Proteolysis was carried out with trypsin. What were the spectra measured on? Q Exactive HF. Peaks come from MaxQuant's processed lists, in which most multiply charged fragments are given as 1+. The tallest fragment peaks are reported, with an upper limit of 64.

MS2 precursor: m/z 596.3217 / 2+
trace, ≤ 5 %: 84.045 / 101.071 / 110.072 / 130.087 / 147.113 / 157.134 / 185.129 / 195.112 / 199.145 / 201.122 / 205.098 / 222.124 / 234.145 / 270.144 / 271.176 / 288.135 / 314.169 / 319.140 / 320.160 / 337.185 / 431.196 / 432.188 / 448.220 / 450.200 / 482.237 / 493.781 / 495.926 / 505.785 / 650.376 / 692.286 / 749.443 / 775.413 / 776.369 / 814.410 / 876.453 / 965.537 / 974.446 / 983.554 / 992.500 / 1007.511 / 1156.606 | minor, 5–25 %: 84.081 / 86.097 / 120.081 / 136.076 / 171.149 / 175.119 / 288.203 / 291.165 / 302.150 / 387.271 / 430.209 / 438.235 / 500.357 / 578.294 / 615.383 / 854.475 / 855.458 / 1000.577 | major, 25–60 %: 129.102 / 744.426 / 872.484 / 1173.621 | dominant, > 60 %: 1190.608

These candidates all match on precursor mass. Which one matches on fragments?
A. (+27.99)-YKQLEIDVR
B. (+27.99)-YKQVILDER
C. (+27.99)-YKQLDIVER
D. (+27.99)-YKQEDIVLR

D.

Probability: 85%
Annotation: y(1)+ at 175.119, y(2)+ at 288.203, y(3)+ at 387.271, y(4)+ at 500.357, y(5)+ at 615.383, y(6)+ at 744.426, y(7)+ at 872.484, y(8)+ at 1000.577, b(2)+ at 320.160, b(3)+ at 448.220, b(5)+ at 692.286, y(2)-NH3+ at 271.176, y(7)-H2O+ at 854.475, y(7)-NH3+ at 855.458, y(8)-NH3+ at 983.554, b(2)-H2O+ at 302.150, b(3)-H2O+ at 430.209, b(3)-NH3+ at 431.196, E-H2O immonium at 84.045, K-NH3 immonium at 84.081, L/I immonium at 86.097, Q immonium at 101.071, Y immonium at 136.076